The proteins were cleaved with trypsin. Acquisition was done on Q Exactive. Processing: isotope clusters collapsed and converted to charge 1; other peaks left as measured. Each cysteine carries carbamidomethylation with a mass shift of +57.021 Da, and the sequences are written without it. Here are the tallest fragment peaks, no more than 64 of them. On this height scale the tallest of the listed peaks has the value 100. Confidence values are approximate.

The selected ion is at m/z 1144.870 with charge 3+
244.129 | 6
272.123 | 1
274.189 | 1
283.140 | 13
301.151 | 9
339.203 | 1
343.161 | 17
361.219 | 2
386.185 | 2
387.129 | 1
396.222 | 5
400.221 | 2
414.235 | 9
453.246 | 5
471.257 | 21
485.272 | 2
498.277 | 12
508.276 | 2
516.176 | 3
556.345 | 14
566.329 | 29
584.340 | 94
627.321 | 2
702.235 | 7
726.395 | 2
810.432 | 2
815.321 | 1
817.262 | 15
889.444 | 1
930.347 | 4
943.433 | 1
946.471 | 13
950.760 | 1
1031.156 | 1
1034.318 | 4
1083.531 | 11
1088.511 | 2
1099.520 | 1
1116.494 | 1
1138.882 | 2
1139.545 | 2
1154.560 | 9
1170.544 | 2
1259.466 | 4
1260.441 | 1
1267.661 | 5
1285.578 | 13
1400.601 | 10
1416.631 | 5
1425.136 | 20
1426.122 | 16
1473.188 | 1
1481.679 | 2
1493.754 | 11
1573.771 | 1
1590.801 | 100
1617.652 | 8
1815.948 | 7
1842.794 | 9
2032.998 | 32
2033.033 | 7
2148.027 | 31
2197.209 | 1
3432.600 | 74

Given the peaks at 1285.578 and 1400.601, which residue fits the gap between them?
The two peaks differ by 115.023; this matches aspartate (D), residue mass 115.027.

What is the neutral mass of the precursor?
Neutral mass = 3 × (m/z − 1.00728) = 3431.588 Da.

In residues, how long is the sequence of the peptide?
Peptide length = 31 residues.

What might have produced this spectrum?
AVGDKLPECEADDGCPKPPEIAHGYVEHSVR (confidence 99%)

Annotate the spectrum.
* 244.129 = int. DK
* 272.123 = int. VGD
* 274.189 = y2
* 301.151 = int. GDK
* 343.161 = b4
* 361.219 = y3
* 386.185 = int. CPK
* 400.221 = int. VGDK
* 414.235 = int. GDKL
* 453.246 = b5-H2O
* 471.257 = b5
* 498.277 = y4
* 508.276 = int. PPEIA
* 516.176 = int. PECE
* 556.345 = a6
* 566.329 = b6-H2O
* 584.340 = b6
* 627.321 = y5
* 702.235 = int. PECEAD
* 726.395 = y6
* 810.432 = b8
* 889.444 = y7
* 946.471 = y8
* 1083.531 = y9
* 1099.520 = b10
* 1154.560 = y10
* 1170.544 = b11
* 1267.661 = y11
* 1285.578 = b12
* 1400.601 = b13
* 1416.631 = y25-NH3 2+
* 1425.136 = y25 2+
* 1481.679 = y26 2+
* 1493.754 = y13
* 1573.771 = y14-NH3
* 1590.801 = y14
* 1617.652 = b15
* 1815.948 = y16
* 1842.794 = b17
* 2032.998 = y18
* 2148.027 = y19
* 3432.600 = parent

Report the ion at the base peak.
The identity of the m/z 1590.801 peak is y14: the last 14 residues (PPEIAHGYVEHSVR), charge 1+.

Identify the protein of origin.
Haptoglobin (HP, P00738), residues 78 to 108.

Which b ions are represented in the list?
b4, b5, b6, b8, b10, b11, b12, b13, b15 and b17.